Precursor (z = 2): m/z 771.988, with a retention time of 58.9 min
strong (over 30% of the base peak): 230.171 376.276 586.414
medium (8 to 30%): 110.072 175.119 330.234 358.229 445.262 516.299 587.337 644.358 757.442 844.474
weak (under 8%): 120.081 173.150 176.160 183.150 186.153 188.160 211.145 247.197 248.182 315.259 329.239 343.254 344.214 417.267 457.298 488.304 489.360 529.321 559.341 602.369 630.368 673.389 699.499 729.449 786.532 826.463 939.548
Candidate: [TMT6plex]-QSAAGLSLPLK[TMT6plex]
Reliability: secure, 99%
Lower-ranked matches: n/a
Calculated monoisotopic mass: 1541.9547 Da; Bond coverage: 10 of 10; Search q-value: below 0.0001; Protein's organism: Mus musculus; Measured neutral mass: 1541.961 Da; Stretches of unproven order: none
Identified fragments:
mz,ion
183.150,LP-CO internal
211.145,LP internal
230.171,intact tag
330.234,a1
358.229,b1
376.276,y1
417.267,a2
445.262,b2
488.304,a3
489.360,y2
516.299,b3
559.341,a4
586.414,y3
587.337,b4
644.358,b5
699.499,y4
729.449,a6
757.442,b6
786.532,y5
826.463,b7-H2O
844.474,b7
939.548,b8-H2O

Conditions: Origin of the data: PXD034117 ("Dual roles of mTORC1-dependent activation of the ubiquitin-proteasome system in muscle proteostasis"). This sample is of Mus musculus origin. Experimental condition: material: skeletal muscle. Enzyme: trypsin. The instrument in this experiment was Q Exactive HF.